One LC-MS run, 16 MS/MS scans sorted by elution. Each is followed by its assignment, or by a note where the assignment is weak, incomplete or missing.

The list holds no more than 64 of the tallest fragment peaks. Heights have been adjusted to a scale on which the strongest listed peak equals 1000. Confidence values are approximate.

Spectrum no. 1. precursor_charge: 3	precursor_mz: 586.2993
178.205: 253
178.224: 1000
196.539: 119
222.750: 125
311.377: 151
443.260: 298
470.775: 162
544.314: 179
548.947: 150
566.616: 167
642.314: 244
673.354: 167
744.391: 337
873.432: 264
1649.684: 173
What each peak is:
y4 443.260
y5 +T 544.314
y6 +E 673.354
y7 +A 744.391
y8 +E 873.432
b6 642.314
Best hit: KQNEAAK[GG]EAETPQAK [very likely, 85%]; alternatively K[GG]QNEAAKEAETPQAK [long shot, 5%]

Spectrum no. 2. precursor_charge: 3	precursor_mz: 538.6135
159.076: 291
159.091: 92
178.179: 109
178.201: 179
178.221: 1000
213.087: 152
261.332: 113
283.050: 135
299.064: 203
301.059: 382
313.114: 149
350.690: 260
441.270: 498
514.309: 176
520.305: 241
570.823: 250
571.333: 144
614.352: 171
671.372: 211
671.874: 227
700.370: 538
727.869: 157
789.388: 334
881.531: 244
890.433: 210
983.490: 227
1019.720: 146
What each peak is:
y3 +PK[GG]R 514.309
y7 881.531
y7 2+ 441.270
y9 2+ +SA 520.305
y10 2+ +T 570.823
y11 2+ +S 614.352
y12 2+ +N 671.372
y12 2+ isotope 671.874
Best hit: [Acetyl]-TENSTSAPAAKPK[GG]R [very likely, 85%]; alternatively something unlisted [long shot, 15%]

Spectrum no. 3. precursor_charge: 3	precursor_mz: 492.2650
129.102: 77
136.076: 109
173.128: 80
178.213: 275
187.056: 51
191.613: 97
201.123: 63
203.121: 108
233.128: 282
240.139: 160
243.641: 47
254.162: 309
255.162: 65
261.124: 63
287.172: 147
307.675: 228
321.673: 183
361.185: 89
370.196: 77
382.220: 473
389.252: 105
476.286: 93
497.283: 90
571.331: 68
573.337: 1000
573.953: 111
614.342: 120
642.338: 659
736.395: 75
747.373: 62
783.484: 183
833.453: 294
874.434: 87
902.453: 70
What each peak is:
y2 +K[GG]K 389.252
y3 +S 476.286
y4 +P 573.337
y4 2+ 287.172
y5 +Y 736.395
y6 +P 833.453
b2 +RP 254.162
b3 +Q 382.220
b3 2+ 191.613
b4 2+ +P 240.139
b5 +Y 642.338
b5 2+ 321.673
b6 2+ +P 370.196
b7 +Y 902.453
y1-H2O 129.102
a5 614.342
internal PY-CO 233.128
internal PY 261.124
imm Y 136.076
Best hit: RPQPYPYPSK[GG]K [very likely, 95%]

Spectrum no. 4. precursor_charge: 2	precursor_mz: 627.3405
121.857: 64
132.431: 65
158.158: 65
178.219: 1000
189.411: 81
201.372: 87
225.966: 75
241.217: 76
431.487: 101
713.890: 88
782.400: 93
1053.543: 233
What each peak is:
y5 782.400
y8 +GTL 1053.543
Best hit: VTGTLETK[GG]YK [toss-up, 55%]; alternatively VTGTLETKYK[GG] [long shot, 5%]; alternatively something unlisted [toss-up, 40%]

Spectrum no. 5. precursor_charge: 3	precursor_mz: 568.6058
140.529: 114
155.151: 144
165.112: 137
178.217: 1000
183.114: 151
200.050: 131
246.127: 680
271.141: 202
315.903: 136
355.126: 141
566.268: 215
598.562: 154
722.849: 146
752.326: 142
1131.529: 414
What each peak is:
y4 2+ 246.127
y11 1131.529
y11 2+ 566.268
Best hit: C[Carbamidomethyl]IGK[GG]PGGSLDNSEQK [toss-up, 60%]; alternatively something unlisted [toss-up, 40%]

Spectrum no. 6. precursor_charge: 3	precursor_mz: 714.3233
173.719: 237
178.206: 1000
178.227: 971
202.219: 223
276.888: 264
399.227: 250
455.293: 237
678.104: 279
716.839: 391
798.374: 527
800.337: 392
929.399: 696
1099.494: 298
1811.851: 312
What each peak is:
y6 800.337
y7 +E 929.399
y9 +AV 1099.494
y12 2+ +GIY 716.839
y13 2+ +Y 798.374
Best hit: GDMK[GG]YGIYAVENEHMNR [very likely, 90%]

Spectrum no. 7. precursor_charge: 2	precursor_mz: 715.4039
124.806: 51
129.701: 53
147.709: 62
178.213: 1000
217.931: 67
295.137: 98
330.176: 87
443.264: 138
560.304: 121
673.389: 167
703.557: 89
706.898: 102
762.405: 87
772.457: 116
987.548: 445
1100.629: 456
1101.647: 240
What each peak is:
y5 560.304
y6 +L 673.389
y7 +V 772.457
y9 +SQ 987.548
y10 +I 1100.629
b2 +SK[GG] 330.176
b3 +I 443.264
parent-NH3 2+ 706.898
Best hit: SK[GG]ISQVLGNEIK [very likely, 90%]

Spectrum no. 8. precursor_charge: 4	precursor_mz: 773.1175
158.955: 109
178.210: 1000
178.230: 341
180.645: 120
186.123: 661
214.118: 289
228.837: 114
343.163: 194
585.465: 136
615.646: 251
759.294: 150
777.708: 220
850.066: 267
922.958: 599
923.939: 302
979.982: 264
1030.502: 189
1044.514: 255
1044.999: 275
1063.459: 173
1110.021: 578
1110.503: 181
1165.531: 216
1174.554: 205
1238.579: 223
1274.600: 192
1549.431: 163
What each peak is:
y16 2+ 922.958
y16 3+ 615.646
y17 2+ +N 979.982
y18 2+ +E 1044.514
y19 2+ +M 1110.021
y21 2+ +EQ 1238.579
b2 +NV 214.118
b3 +E 343.163
y20-NH3 2+ 1165.531
a2 186.123
Best hit: NVESIAEQMENPDLKNVGSSTGEK[GG]NER [toss-up, 45%]; alternatively NVESIAEQMENPDLK[GG]NVGSSTGEKNER [toss-up, 45%]

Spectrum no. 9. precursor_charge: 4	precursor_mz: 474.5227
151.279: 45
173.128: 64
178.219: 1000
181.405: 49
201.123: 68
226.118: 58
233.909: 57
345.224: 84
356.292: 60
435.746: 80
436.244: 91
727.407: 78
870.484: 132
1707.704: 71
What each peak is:
y3 +LGR 345.224
y7 870.484
y7 2+ 435.746
y12 2+ 727.407
Best hit: QLSLDINKLPGEK[GG]LGR [toss-up, 60%]; alternatively something unlisted [toss-up, 40%]

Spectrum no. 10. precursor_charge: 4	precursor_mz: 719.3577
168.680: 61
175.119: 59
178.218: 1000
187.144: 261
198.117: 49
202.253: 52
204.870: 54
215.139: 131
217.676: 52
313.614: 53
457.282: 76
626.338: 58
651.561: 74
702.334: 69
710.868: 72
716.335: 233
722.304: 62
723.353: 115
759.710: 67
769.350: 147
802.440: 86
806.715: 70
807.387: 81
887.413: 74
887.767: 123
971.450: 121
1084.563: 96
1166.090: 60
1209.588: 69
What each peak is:
y1 +R 175.119
y7 716.335
y13 2+ 723.353
y21 2+ 1209.588
y21 3+ 806.715
y22 3+ +K[GG] 887.413
b2 +TL 215.139
b3 +K[GG] 457.282
y17-H2O 2+ 971.450
a2 187.144
Best hit: TLK[GG]IC[Carbamidomethyl]ANHYITPMMELKPNAGSDR [toss-up, 60%]; alternatively something unlisted [toss-up, 40%]

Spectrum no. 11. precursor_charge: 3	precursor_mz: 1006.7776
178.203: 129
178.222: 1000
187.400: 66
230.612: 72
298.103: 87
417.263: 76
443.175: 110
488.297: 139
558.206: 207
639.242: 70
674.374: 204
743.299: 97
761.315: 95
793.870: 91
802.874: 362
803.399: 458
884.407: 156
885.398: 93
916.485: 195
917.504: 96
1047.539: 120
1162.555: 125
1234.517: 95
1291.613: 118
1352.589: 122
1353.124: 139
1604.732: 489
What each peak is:
y2 +K[GG]R 417.263
y3 +A 488.297
y4 +W 674.374
y6 +IE 916.485
y7 +M 1047.539
y8 +D 1162.555
y9 +E 1291.613
y12 +PSE 1604.732
y12 2+ 802.874
y13 2+ +Y 884.407
b7 761.315
y12-H2O 2+ 793.870
b3-H2O 298.103
b7-H2O 743.299
b12-NH3 1234.517
internal PSEE 443.175
internal PSEED 558.206
Best hit: EADPSNFANFSAYPSEEDMIEWAK[GG]R [very likely, 90%]

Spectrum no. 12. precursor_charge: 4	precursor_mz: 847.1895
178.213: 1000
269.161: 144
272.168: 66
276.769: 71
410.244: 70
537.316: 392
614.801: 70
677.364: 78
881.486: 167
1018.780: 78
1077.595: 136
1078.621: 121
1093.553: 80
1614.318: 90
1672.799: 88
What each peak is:
y2 +PR 272.168
y5 +PPA 537.316
y5 2+ 269.161
y15 1672.799
b9 881.486
b11 +PV 1077.595
Best hit: K[GG]PAAGLSAAPVPTAPAAGAPLMDFGNDFVPPAPR [toss-up, 60%]; alternatively something unlisted [toss-up, 40%]

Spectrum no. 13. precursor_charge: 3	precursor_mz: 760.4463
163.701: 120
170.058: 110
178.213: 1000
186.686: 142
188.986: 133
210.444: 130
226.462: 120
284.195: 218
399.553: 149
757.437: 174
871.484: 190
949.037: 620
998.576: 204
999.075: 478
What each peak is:
y12 2+ 757.437
y16 2+ 949.037
y17 2+ +V 998.576
b3 +LGL 284.195
y17 2+ isotope 999.075
Best hit: LGLVGVNLTLDGVKSWLK[GG]PR [long shot, 35%]; alternatively LGLVGVNLTLDGVK[GG]SWLKPR [long shot, 25%]; alternatively something unlisted [toss-up, 40%]

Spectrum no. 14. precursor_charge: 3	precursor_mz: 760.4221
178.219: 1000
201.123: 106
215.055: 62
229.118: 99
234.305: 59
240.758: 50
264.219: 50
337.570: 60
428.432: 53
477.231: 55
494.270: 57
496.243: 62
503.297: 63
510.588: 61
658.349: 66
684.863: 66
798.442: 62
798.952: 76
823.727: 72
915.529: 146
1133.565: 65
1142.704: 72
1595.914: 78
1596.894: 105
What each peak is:
y3 +K[GG]NK 503.297
y7 915.529
y13 1595.914
y13 2+ 798.442
b2 +EV 229.118
b5-H2O 496.243
a2 201.123
Best hit: EVLGDAVPDEILIEAVLK[GG]NK [toss-up, 50%]; alternatively EVLGDAVPDEILIEAVLKNK[GG] [long shot, 10%]; alternatively something unlisted [toss-up, 40%]

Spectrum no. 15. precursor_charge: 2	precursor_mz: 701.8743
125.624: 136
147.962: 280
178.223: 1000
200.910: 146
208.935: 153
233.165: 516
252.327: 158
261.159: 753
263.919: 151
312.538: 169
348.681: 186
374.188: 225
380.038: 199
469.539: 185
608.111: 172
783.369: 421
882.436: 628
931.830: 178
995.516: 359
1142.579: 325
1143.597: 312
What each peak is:
y6 783.369
y7 +V 882.436
y8 +L 995.516
y9 +F 1142.579
b2 +FL 261.159
a2 233.165
Best hit: FLFLVSTFDWK [very likely, 90%]

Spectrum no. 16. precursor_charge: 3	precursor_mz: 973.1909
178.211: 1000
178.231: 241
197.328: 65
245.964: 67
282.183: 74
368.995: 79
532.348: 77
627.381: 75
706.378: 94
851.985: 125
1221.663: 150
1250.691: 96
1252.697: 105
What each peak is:
y6 706.378
y11 1250.691
y14 2+ +PK[GG]L 851.985
y22 2+ 1221.663
Best hit: QFVTPADVVSGNPK[GG]LNLAFVANLFNK [toss-up, 55%]; alternatively something unlisted [toss-up, 45%]

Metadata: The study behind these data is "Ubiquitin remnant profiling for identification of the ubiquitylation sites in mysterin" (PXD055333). The biological source of the sample is Homo sapiens. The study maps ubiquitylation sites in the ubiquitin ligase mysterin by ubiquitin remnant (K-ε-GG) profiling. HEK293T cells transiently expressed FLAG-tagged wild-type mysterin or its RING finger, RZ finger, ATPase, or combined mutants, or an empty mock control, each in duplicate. Recorded for this sample: strain: HEK293T; material: cells; genotype: mysterin wild type overexpression; extract: K-ε-GG ubiquitin remnant peptide enrichment. The protein sample was treated with trypsin for digestion. Note that the data were acquired on Orbitrap Fusion Lumos with HCD fragmentation.